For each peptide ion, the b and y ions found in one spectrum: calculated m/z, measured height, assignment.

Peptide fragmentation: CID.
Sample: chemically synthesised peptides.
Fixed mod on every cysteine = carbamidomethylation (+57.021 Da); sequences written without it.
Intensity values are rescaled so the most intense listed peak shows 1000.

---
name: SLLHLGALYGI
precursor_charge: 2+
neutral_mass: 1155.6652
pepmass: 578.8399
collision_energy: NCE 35
masses: [189.123,201.123,314.207,352.187,403.250,451.266,465.271,478.782,484.782,513.293,535.324,536.308,564.350,593.329,621.372,692.409,706.413,805.493,843.472,956.556,968.556,1025.578]
heights: [240,30,10,540,10,60,170,50,230,380,20,50,80,40,60,250,50,1000,70,120,1000,310]
label: ["y2","b2","b3","y3","b8^2","b4","y4","y9^2","b9^2","b10^2","y10^2","y5","b5","y6","b6","b7","y7","b8","y8","y9","b9","b10"]

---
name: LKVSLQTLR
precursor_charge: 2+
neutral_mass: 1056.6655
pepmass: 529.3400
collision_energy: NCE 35
masses: [175.119,242.186,259.158,288.203,315.700,341.255,389.251,408.751,428.287,442.284,472.798,517.309,541.371,630.393,669.429,717.425,770.477,816.494,883.561]
heights: [40,210,10,10,10,110,80,20,70,10,280,160,50,180,30,440,10,1000,40]
label: ["y1","b2","y4^2","y2","y5^2","b3","y3","y7^2","b4","b8^2","y8^2","y4","b5","y5","b6","y6","b7","y7","b8"]

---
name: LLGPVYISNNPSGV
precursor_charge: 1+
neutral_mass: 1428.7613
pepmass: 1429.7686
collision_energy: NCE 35
masses: [643.381,674.310,756.465,787.394,843.497,950.458,957.540,1071.583,1146.579,1168.636,1203.600,1255.668,1312.690,1316.684]
heights: [219,183,366,85,98,476,134,780,85,24,1000,73,134,73]
label: ["b6","y7","b7","y8","b8","y9","b9","b10","y11","b11","y12","b12","b13","y13"]

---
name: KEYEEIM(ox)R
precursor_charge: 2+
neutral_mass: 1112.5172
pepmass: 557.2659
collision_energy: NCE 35
masses: [175.119,258.145,275.629,322.154,421.208,428.697,435.238,470.210,493.218,550.251,564.281,679.293,693.324,792.377,856.387,939.413,985.430]
heights: [90,110,30,50,70,40,140,50,70,130,170,70,230,300,890,100,1000]
label: ["y1","b2","b4^2","y2","b3","y6^2","y3","b7^2","y7^2","b4","y4","b5","y5","b6","y6","b7","y7"]

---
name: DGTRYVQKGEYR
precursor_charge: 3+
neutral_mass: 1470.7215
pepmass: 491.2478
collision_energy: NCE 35
masses: [326.674,338.182,346.672,410.701,467.225,474.749,524.246,567.781,593.268,650.344,652.341,692.336,780.400,820.395]
heights: [138,621,34,69,69,69,1000,448,69,69,379,276,69,414]
label: ["y5^2","y2","b6^2","b7^2","y3","b8^2","y4","b10^2","b5","y10^2","y5","b6","y6","b7"]

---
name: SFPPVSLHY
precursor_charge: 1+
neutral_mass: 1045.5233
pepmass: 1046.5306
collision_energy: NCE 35
masses: [319.140,432.224,519.256,715.377,728.398,812.430,865.457]
heights: [30,10,50,30,60,1000,230]
label: ["y2","y3","y4","y6","b7","y7","b8"]

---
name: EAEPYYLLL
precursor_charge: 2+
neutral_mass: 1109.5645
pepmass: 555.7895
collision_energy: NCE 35
masses: [245.186,330.130,358.270,427.182,521.333,590.246,753.309,781.449,866.393,979.477]
heights: [343,114,457,86,200,143,914,400,1000,943]
label: ["y2","b3","y3","b4","y4","b5","b6","y6","b7","b8"]

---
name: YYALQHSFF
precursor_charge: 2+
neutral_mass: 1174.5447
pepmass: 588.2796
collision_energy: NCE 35
masses: [166.086,313.155,327.134,398.171,400.187,425.216,432.206,505.740,506.748,511.255,537.246,639.314,665.304,776.373,778.388,849.425,863.405,1010.473,1012.489]
heights: [30,60,380,270,20,40,20,350,40,90,170,60,160,80,260,1000,90,440,40]
label: ["y1","y2","b2","b3","y3","y7^2","b7^2","b8^2","y8^2","b4","y4","b5","y5","b6","y6","y7","b7","b8","y8"]

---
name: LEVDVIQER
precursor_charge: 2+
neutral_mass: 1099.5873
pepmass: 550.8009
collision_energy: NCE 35
masses: [175.119,243.134,304.162,342.202,429.738,432.220,457.229,494.259,545.304,556.298,644.373,669.382,759.400,797.440,858.468,926.483,987.511]
heights: [20,460,80,130,110,250,160,20,410,30,160,140,490,50,1000,30,30]
label: ["y1","b2","y2","b3","y7^2","y3","b4","y8^2","y4","b5","y5","b6","y6","b7","y7","b8","y8"]

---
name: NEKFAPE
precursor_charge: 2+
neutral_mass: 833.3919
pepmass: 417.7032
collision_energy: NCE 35
masses: [148.060,244.093,245.113,316.150,344.177,360.682,372.188,463.219,519.256,590.293,591.314,687.346,720.356]
heights: [20,220,1000,70,210,30,30,50,40,720,730,10,40]
label: ["y1","b2","y2","y3","b6^2","y6^2","b3","y4","b4","b5","y5","b6","y6"]

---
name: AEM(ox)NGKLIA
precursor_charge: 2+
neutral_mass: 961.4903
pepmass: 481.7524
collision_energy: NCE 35
masses: [201.087,203.139,316.223,348.122,380.687,381.713,437.229,446.234,462.165,501.340,519.187,615.382,647.282,760.366,762.418,873.450]
heights: [30,50,20,30,100,120,1000,20,20,20,10,60,70,360,80,70]
label: ["b2","y2","y3","b3","b7^2","y7^2","b8^2","y8^2","b4","y5","b5","y6","b6","b7","y7","b8"]

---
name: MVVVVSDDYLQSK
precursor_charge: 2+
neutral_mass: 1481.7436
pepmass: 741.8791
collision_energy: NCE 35
masses: [231.116,234.145,330.185,362.203,429.253,475.287,528.321,615.353,626.825,638.351,676.359,730.380,753.378,845.407,868.405,955.437,1008.471,1054.505,1121.555,1153.573,1249.613,1252.642,1336.645]
heights: [100,50,270,120,360,90,330,120,180,70,20,50,90,50,280,1000,80,670,160,350,190,210,40]
label: ["b2","y2","b3","y3","b4","y4","b5","b6","y11^2","y5","y12^2","b7","y6","b8","y7","y8","b9","y9","b10","y10","b11","y11","b12"]

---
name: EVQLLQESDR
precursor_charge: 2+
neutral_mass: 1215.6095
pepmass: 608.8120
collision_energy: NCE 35
masses: [175.119,229.118,290.146,357.177,374.185,377.178,430.727,470.261,494.757,506.221,544.291,583.345,634.279,711.404,747.363,840.446,860.447,927.478,988.506,1042.505]
heights: [10,30,70,100,10,210,20,120,250,470,60,250,1000,80,560,60,310,40,140,10]
label: ["y1","b2","y2","b3","y6^2","y3","y7^2","b4","y8^2","y4","y9^2","b5","y5","b6","y6","b7","y7","b8","y8","b9"]

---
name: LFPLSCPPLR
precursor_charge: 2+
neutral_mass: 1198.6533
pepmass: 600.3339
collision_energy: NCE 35
masses: [261.160,470.258,482.309,543.792,558.329,642.339,718.359,729.371,939.508]
heights: [20,1000,40,20,20,30,30,40,100]
label: ["b2","y8^2","y4","y9^2","b5","y5","b6","y6","y8"]